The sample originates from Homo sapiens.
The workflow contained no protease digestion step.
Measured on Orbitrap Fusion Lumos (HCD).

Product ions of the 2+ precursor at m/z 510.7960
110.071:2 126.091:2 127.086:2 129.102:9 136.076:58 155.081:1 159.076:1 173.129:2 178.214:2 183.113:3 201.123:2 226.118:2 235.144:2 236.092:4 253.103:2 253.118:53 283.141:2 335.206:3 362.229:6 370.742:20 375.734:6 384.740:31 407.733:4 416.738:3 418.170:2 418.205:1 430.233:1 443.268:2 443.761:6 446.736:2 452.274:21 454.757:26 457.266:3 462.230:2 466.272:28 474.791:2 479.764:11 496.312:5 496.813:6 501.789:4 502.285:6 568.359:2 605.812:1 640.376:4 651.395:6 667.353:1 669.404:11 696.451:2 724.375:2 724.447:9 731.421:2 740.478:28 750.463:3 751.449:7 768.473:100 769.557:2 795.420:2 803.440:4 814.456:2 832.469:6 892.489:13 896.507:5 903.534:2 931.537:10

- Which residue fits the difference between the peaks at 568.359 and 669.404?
  The distance between the peaks is 101.045, which fits the residue mass of threonine (T), 101.048.

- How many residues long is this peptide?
  9 residues in total.

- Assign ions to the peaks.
  768.473: b7+
136.076: imm Y
253.118: y2+
384.740: b7++
466.272: b8++
740.478: a7+
892.489: y8+
669.404: b6+
931.537: b8+
751.449: b7-NH3+
502.285: p-NH3++
375.734: b7-H2O++
651.395: b6-H2O+
640.376: int(PRVSTV)
501.789: p-H2O++
183.113: int(TV-H2O)
457.266: b8-H2O++
335.206: b6++
750.463: b7-H2O+
201.123: int(TV)
568.359: b5+
173.129: int(TV-CO)

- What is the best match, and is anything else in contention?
  1) KPRVSTVYA | very strong

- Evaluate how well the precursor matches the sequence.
  A theoretical m/z of 510.7955 puts the error at +1.0 ppm.

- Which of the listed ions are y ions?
  y2 and y8.

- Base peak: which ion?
  The m/z 768.473 peak is b7+, meaning the first 7 residues (KPRVSTV), charge 1+.